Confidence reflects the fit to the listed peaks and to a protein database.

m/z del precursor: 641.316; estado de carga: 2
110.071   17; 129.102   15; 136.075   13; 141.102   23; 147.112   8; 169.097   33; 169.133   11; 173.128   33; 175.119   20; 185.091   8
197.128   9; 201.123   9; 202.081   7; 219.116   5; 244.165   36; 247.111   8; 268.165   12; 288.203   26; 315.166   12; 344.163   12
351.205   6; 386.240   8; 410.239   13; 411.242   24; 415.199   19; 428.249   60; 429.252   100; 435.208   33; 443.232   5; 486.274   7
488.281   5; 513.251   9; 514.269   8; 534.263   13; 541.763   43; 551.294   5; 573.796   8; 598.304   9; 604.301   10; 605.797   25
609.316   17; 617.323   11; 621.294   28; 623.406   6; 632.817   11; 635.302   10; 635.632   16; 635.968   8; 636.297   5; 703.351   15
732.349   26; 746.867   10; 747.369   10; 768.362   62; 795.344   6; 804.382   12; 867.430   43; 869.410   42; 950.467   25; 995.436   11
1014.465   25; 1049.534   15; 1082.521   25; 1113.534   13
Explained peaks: 175.119 y1; 534.263 y5; 621.294 y6; 768.362 y7; 867.430 y8; 1014.465 y9; 1113.534 y10; 605.797 y11++; 169.097 b2; 268.165 b3; 415.199 b4; 514.269 b5; 950.467 y9-CH4SO; 1049.534 y10-CH4SO; 573.796 y11-CH4SO++; 141.102 a2; 486.274 a5; 609.316 prec-CH4SO++; 344.163 internal PVM[Oxidation]; 443.232 internal PVM[Oxidation]V
Peptide matches: {"APVM[Oxidation]VFSGTNSR": "99%"}
Modifications: oxidation on M4 | Elemental formula: C54H88N16O18S | Calculated monoisotopic mass: 1280.6183 Da | Matched intensity: 35% | Protein match: ribose-phosphate diphosphokinase (HMPREF2531_02219, A0A139LI78) | Organism: Bacteroides intestinalis | Neutral mass: 1280.617 Da

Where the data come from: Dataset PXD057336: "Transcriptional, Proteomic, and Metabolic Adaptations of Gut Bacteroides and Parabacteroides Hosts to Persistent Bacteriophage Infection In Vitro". Protease used: trypsin. MS/MS on Orbitrap Exploris 480, fragmentation by HCD.